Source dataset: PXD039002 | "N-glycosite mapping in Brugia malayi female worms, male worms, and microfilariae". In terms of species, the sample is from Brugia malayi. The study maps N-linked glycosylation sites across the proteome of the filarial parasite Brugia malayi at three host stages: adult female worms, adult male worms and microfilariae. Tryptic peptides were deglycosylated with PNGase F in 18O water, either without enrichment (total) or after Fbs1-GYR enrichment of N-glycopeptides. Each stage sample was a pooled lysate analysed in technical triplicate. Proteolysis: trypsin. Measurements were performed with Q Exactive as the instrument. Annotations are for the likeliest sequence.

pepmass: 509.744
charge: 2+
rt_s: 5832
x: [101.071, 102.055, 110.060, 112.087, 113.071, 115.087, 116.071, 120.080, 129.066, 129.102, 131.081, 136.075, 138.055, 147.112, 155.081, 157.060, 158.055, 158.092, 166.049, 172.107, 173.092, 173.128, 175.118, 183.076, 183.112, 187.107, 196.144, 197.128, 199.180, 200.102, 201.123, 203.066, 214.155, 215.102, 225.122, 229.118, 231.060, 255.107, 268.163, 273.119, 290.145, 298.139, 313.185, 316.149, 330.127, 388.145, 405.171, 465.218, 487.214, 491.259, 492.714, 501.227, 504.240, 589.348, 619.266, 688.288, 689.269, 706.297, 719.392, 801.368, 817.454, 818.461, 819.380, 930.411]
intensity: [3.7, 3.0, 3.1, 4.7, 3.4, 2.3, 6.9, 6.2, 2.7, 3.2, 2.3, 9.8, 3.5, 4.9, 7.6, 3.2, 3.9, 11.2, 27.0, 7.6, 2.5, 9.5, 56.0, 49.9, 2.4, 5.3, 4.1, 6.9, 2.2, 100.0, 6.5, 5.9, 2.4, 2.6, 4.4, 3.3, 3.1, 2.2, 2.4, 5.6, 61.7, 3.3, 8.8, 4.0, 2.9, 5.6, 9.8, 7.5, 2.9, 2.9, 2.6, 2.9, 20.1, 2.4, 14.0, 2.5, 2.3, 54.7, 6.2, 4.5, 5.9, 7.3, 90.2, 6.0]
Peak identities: 175.118 = y1 +R, 290.145 = y2 +D, 405.171 = y3 +D, 504.240 = y4 +V, 619.266 = y5 +D, 706.297 = y6 +S, 819.380 = y7 +L, 200.102 = b2 +AQ, 313.185 = b3 +L, 158.092 = y1-NH3, 273.119 = y2-NH3, 388.145 = y3-NH3, 487.214 = y4-NH3, 688.288 = y6-H2O, 689.269 = y6-NH3, 801.368 = y7-H2O, 930.411 = y8-NH3, 465.218 = y8-H2O²⁺, 183.076 = b2-NH3, 172.107 = a2, 501.227 = precursor-NH3²⁺, 173.128 = int(LS-CO), 183.112 = int(LS-H2O), 187.107 = int(DV-CO), 201.123 = int(LS), 203.066 = int(SD), 215.102 = int(DV), 231.060 = int(DD), 298.139 = int(LSD-H2O), 316.149 = int(LSD), 330.127 = int(DVD), 101.071 = imm. Q, 112.087 = imm. R-NH3
Assignment: AQLSDVDDR
Reliability: 99%
Mods: none | Formula: C40H67N13O18 | Theoretical neutral mass: 1017.4727 Da | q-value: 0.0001